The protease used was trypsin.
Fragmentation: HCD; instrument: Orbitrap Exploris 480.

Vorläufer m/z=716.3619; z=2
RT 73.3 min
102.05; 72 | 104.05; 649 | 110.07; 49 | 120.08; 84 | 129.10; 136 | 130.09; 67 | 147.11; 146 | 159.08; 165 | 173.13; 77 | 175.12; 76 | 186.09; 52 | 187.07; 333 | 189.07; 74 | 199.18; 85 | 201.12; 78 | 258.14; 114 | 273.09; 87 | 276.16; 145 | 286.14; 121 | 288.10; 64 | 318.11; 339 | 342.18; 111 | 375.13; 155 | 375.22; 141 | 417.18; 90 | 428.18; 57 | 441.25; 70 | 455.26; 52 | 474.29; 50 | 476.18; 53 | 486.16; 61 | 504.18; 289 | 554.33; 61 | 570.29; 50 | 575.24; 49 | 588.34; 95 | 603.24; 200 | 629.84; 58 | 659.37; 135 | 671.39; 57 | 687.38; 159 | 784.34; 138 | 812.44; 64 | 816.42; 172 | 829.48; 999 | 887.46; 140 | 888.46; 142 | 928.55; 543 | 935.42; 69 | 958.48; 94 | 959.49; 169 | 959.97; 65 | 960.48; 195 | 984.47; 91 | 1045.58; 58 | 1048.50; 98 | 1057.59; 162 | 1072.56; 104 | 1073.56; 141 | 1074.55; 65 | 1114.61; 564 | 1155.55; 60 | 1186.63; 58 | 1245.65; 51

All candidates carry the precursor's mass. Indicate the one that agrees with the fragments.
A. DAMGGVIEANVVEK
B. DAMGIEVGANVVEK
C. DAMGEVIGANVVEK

DAMGEVIGANVVEK (C).

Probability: 0.99
Peaks accounted for: 102.05: imm E | 104.05: imm M | 129.10: y1-H2O | 130.09: y1-NH3 | 147.11: y1 | 159.08: a2 | 186.09: int AN | 187.07: b2 | 189.07: int MG | 258.14: y2-H2O | 276.16: y2 | 286.14: int GEV | 318.11: b3 | 342.18: int GANV | 375.13: b4 | 375.22: y3 | 474.29: y4 | 476.18: a5 | 486.16: b5-H2O | 504.18: b5 | 588.34: y5 | 603.24: b6 | 659.37: y6 | 829.48: y8 | 928.55: y9 | 1057.59: y10 | 1114.61: y11 | 1245.65: y12
Further peaks fit a co-eluting peptide: LLNERGEFLNAAEGNEVLR (3+, m/z 715.38): 175.12: y1 | 687.38: y6 | 816.42: y7 | 887.46: y8 | 959.49: b8